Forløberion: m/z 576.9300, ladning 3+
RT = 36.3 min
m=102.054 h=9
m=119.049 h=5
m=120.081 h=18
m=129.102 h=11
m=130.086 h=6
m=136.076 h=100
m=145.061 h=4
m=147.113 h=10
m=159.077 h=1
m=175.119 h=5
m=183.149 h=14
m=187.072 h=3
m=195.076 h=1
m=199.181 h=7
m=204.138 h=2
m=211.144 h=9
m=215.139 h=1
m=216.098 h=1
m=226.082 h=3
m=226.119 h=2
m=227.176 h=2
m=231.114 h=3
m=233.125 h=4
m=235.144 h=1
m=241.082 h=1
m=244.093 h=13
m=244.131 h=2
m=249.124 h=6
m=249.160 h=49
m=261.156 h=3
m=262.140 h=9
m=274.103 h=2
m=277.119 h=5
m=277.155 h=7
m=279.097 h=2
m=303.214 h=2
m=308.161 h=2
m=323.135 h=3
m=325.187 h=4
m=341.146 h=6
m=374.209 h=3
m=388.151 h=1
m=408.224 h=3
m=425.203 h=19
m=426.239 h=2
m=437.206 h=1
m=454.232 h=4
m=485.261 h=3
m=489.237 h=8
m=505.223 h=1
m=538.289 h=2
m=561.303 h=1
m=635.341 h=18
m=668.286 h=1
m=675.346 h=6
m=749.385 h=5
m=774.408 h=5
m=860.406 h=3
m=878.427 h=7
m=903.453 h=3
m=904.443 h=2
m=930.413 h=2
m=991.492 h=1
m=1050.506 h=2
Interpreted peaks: 102.054 (immonium E), 120.081 (immonium F), 145.061 (b2), 175.119 (y1), 274.103 (b3), 303.214 (y2), 561.303 (y4), 675.346 (y5), 774.408 (y6), 903.453 (y7), 1050.506 (y8)
Proposed sequence: SGEEFEFEVNEEKR 90%
Mods: none
Theoretical neutral mass: 1727.7639 Da
Precursor mass error: +2.5 ppm
Intensity explained: 13%
Cleavages seen: 9 of 13
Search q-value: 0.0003
From protein: Transcription elongation factor GreA (greA, S5ZYJ4)
Residues: 865-878
Precursor neutral mass: 1727.768 Da
Likely co-fragmented peptide: YIENPIYDK [z=2] - 147.113 (y1), 262.140 (y2), 277.155 (b2), 425.203 (y3), 538.289 (y4), 635.341 (y5), 749.385 (y6), 878.427 (y7)

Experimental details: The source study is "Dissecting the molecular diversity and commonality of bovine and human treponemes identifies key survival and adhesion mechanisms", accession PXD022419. Recorded for this sample: organism: Treponema pedis; material: cell pellet. Digestion of the proteins employed trypsin. Measured on Q Exactive.